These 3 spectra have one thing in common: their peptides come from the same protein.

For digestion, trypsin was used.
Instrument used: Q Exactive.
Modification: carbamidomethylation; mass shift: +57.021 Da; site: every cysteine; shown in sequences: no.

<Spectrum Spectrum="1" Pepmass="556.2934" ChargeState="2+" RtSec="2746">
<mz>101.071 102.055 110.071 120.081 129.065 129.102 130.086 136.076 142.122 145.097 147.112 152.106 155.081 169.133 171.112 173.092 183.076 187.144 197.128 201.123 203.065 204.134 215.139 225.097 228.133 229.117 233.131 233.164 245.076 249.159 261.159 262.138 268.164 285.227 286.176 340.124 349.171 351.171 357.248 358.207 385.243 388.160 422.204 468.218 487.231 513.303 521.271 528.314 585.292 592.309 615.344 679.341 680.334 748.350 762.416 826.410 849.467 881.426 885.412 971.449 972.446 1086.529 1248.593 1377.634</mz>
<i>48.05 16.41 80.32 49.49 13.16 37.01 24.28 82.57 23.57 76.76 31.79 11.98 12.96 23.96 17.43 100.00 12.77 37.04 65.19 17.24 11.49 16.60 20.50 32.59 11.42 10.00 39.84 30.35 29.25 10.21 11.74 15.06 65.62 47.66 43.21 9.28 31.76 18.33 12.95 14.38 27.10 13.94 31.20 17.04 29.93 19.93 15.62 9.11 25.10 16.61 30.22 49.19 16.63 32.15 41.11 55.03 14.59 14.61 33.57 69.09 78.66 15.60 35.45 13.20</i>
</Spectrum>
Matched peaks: 147.112 [y1], 204.134 [y2], 351.171 [y3], 422.204 [y4], 521.271 [y5], 592.309 [y6], 679.341 [y7], 826.410 [y8], 173.092 [b2], 286.176 [b3], 129.102 [y1-H2O], 130.086 [y1-NH3], 358.207 [y4-CH4SO], 528.314 [y6-CH4SO], 615.344 [y7-CH4SO], 762.416 [y8-CH4SO], 155.081 [b2-H2O], 268.164 [b3-H2O], 145.097 [a2], 120.081 [imm. F]
Call: TAIFSAVAM(ox)GK
Reliability: high, 99%
Competing matches: none in contention
Further peaks fit a co-eluting peptide: LTAVQAGSDEYISHYVHSDK [z=4] - 215.139 [b2], 262.138 [y2], 349.171 [y3], 385.243 [b4], 513.303 [b5], 972.446 [y8], 1248.593 [y10], 1377.634 [y11]

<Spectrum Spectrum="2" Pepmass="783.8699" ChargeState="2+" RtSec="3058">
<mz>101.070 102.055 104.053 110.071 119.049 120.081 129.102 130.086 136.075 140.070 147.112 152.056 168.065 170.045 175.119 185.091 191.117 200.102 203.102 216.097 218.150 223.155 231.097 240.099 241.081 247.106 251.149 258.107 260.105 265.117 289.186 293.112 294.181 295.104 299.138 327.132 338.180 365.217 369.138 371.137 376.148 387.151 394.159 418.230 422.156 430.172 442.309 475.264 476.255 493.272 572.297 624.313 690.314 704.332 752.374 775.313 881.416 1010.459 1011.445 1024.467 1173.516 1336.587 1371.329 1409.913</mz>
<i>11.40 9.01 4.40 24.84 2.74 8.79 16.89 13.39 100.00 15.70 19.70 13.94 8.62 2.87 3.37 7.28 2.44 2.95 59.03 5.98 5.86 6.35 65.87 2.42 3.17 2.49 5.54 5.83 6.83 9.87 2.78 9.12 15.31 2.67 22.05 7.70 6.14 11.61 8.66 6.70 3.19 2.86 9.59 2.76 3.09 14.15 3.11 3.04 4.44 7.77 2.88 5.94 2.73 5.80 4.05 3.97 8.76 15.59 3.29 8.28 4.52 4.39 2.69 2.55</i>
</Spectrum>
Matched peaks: 147.112 [y1], 218.150 [y2], 289.186 [y3], 418.230 [y4], 1024.467 [y9], 293.112 [b2], 430.172 [b3], 690.314 [b5], 129.102 [y1-H2O], 130.086 [y1-NH3], 265.117 [a2], 101.070 [imm. Q], 102.055 [imm. E], 104.053 [imm. M], 110.071 [imm. H], 120.081 [imm. F], 136.075 [imm. Y]
Call: YEHLFEQAMEAAK
Reliability: fairly high, 90%
Competing matches: none in contention

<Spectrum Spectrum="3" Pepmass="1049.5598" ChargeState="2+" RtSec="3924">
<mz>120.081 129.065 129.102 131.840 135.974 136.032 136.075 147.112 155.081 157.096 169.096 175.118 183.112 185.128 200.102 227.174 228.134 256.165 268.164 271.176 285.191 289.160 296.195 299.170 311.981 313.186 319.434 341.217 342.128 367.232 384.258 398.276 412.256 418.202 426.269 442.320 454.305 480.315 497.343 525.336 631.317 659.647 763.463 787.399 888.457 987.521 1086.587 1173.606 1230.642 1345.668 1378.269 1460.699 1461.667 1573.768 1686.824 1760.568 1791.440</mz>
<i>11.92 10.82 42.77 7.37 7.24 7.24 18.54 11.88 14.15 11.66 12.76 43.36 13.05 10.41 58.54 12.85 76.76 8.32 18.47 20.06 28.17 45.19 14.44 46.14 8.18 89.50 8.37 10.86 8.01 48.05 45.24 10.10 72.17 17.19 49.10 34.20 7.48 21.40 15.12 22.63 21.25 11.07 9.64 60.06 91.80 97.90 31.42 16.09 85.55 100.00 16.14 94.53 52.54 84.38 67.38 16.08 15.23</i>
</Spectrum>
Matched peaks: 175.118 [y1], 289.160 [y2], 418.202 [y3], 631.317 [y5], 787.399 [y7], 888.457 [y8], 987.521 [y9], 1086.587 [y10], 1173.606 [y11], 1230.642 [y12], 1345.668 [y13], 1460.699 [y14], 1573.768 [y15], 157.096 [b2], 228.134 [b3], 299.170 [b4], 412.256 [b5], 525.336 [b6], 129.102 [a2], 271.176 [a4], 384.258 [a5], 497.343 [a6], 129.065 [int(GA)], 185.128 [int(AL)], 200.102 [int(GAA)], 227.174 [int(LL)], 256.165 [int(AAL)], 313.186 [int(VNV)]
Call: VGAALLLDDGSVVTGVNVENR
Reliability: high, 99%
Competing matches: none in contention

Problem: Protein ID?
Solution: Cytidine deaminase (HMPREF9195_00169, A0AA87NP36, Treponema medium).

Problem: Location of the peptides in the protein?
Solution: YEHLFEQAMEAAK (7-19), VGAALLLDDGSVVTGVNVENR (30-50), TAIFSAVAMGK (61-71).

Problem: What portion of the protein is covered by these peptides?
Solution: Residues covered: 45; residues in the protein: 137; coverage: 33%.